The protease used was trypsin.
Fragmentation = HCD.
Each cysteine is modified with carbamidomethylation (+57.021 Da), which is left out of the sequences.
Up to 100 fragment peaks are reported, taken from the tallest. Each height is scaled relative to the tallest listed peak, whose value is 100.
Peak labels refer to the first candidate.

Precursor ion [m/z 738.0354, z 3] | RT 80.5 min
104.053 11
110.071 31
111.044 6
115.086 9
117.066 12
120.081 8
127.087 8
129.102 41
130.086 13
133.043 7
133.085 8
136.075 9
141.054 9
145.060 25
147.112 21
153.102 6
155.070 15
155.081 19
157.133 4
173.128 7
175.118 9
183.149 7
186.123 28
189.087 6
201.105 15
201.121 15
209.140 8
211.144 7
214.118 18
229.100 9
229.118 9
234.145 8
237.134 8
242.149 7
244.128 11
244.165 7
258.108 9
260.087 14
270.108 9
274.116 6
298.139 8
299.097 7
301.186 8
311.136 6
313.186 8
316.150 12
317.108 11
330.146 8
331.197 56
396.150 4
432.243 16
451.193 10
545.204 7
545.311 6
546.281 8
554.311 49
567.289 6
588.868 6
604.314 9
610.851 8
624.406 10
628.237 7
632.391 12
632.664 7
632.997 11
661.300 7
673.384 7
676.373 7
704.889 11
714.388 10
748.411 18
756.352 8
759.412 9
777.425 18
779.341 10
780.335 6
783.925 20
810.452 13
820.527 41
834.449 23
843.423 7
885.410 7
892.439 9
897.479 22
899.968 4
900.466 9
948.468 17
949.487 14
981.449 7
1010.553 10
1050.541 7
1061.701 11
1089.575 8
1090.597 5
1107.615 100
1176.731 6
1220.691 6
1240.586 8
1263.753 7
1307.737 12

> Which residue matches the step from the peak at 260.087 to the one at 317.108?
gap=57.021; residue=glycine (G); residue mass=57.021

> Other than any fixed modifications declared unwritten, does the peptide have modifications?
No.

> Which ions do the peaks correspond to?
104.05 immonium M
110.07 immonium H
117.07 a2
127.09 int GP-CO
129.10 y1-H2O
130.09 y1-NH3
145.06 b2
147.11 y1
155.08 int GP
173.13 int SL-CO
183.15 int LP-CO
189.09 int ST
201.11 int PM-CO
201.12 int SL
211.14 int LP
229.10 int PM
234.15 y2
242.15 int QL
260.09 b3
270.11 int DGP
299.10 b4-H2O
313.19 y3-H2O
317.11 b4
330.15 int PMT
331.20 y3
396.15 b5-H2O
432.24 y4
545.20 b6
545.31 y10-H2O^2+
554.31 y10^2+
610.85 y11^2+
628.24 b7-H2O
673.38 y6
676.37 int PLSHQL
704.89 y13^2+
748.41 y14^2+
783.93 y15^2+
810.45 y7
834.45 y16^2+
897.48 y8
899.97 y17^2+
1010.55 y9
1090.60 y10-NH3
1107.62 y10
1220.69 y11
1307.74 y12

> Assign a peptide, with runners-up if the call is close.
SGDGPMTASTSLPLSHQLTPSK
Conf.: 0.99
Close rivals: none close

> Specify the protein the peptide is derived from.
Orphan sodium- and chloride-dependent neurotransmitter transporter NTT5 (SLC6A16, Q9GZN6), residues 692 to 713.

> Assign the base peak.
The peak at m/z 1107.615 comes from y10, that is, the last 10 residues (PLSHQLTPSK), charge 1+.